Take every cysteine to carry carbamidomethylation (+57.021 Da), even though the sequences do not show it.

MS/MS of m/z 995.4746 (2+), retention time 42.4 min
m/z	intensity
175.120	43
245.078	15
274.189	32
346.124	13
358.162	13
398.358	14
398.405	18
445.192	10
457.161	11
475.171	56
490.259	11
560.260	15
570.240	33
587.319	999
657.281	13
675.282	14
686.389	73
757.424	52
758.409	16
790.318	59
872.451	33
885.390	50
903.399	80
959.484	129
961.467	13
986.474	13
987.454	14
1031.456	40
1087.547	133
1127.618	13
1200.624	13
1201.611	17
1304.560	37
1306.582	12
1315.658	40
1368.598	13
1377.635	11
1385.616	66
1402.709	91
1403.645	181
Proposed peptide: TEDELSDIQSDAVPSEVR (near certain, 99%)
PTMs: none | Formula: C81H132N22O36 | Intensity explained: 83% | Backbone bonds with an ion: 13 of 17 | Protein: Dual specificity calcium/calmodulin-dependent 3',5'-cyclic nucleotide phosphodiesterase 1C (PDE1C, Q14123) | Protein positions: 86-103 | Observed mass: 1988.935 Da
Labelled peaks:
175.120	43	y1
245.078	15	internal ED
274.189	32	y2
346.124	13	b3
358.162	13	internal DEL
398.358	14	?
398.405	18	?
445.192	10	?
457.161	11	b4-18
475.171	56	b4
490.259	11	y4
560.260	15	?
570.240	33	b5-18
587.319	999	y5
657.281	13	b6-18
675.282	14	b6
686.389	73	y6
757.424	52	y7
758.409	16	?
790.318	59	b7
872.451	33	y8
885.390	50	b8-18
903.399	80	b8
959.484	129	y9
961.467	13	?
986.474	13	precursor-18^2+
987.454	14	?
1031.456	40	b9
1087.547	133	y10
1127.618	13	?
1200.624	13	y11
1201.611	17	?
1304.560	37	b12
1306.582	12	?
1315.658	40	y12
1368.598	13	?
1377.635	11	?
1385.616	66	b13-18
1402.709	91	?
1403.645	181	?

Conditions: Species sampled: Homo sapiens. The peptide ions were fragmented by HCD.